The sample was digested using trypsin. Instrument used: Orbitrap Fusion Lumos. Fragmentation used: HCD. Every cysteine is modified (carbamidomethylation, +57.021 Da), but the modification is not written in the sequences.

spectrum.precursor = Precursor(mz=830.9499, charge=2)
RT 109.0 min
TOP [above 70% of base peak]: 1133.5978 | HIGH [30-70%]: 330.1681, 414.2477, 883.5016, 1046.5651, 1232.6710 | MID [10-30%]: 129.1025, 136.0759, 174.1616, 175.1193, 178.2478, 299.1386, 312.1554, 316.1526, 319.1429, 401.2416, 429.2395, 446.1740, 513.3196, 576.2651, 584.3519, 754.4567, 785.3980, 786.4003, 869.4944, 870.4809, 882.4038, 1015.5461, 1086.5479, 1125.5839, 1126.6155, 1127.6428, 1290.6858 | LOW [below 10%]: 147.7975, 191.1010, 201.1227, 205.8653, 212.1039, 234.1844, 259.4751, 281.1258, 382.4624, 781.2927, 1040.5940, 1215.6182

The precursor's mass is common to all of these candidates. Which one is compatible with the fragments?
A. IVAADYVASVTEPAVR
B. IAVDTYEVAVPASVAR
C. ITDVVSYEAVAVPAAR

C, i.e. ITDVVSYEAVAVPAAR.

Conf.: 0.99
Fragment ions: immonium Y = 136.0759 | y1 = 175.1193 | b3-H2O = 312.1554 | internal TDV = 316.1526 | b3 = 330.1681 | a4 = 401.2416 | y4 = 414.2477 | b4 = 429.2395 | y5 = 513.3196 | y6 = 584.3519 | y8 = 754.4567 | y9 = 883.5016 | y10 = 1046.5651 | y11 = 1133.5978 | y12 = 1232.6710